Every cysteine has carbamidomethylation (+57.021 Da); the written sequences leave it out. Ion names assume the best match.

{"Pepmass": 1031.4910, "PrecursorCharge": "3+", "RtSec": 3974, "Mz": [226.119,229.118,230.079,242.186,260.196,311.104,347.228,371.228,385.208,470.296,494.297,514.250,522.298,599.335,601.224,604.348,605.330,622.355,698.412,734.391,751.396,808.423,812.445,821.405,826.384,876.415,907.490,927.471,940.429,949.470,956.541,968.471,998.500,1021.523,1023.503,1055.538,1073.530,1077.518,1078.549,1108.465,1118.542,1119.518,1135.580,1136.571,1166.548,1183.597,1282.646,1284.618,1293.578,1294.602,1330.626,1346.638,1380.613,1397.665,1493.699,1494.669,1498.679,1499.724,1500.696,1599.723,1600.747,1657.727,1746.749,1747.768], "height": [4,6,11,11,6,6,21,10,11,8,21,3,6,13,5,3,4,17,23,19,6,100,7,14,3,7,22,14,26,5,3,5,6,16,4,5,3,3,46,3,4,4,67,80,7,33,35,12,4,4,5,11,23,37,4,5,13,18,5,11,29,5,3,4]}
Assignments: [(229.118, "internal EV"), (230.079, "internal ND"), (242.186, "b2"), (260.196, "y2"), (311.104, "internal YM[+15.9949]"), (347.228, "y3"), (371.228, "b3"), (470.296, "b4"), (494.297, "y4"), (599.335, "b5"), (604.348, "y5-H2O"), (605.330, "y5-NH3"), (622.355, "y5"), (698.412, "b6"), (751.396, "y6"), (808.423, "y7"), (812.445, "b7"), (907.490, "y8"), (927.471, "b8"), (998.500, "b9"), (1021.523, "y9"), (1055.538, "b10"), (1078.549, "y10"), (1118.542, "y11-NH3"), (1135.580, "y11"), (1166.548, "b11-NH3"), (1183.597, "b11"), (1282.646, "y12"), (1346.638, "b12"), (1397.665, "y13"), (1493.699, "b13")]
Interpretation: LKEVEVNDAGQYM[+15.9949]TTDFGGNVGEQFSLK, 0.99
Modified residues: oxidation on M13
Calculated mass: 3091.4444 Da
Precursor mass error: +2.2 ppm
Share of listed intensity explained: 62%
Species: Sordaria macrospora
Residues whose order the peaks leave open: L1-K2, L27-K28

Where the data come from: The sample analysed here came from Sordaria macrospora. Experimental condition: strain: R19027 (wild type); genotype: wild type; genome: PRJNA391581; material: mycelium; time: 7 days; medium: BMM liquid medium; method: trypsin digestion, pH 8. The protein sample was treated with trypsin for digestion.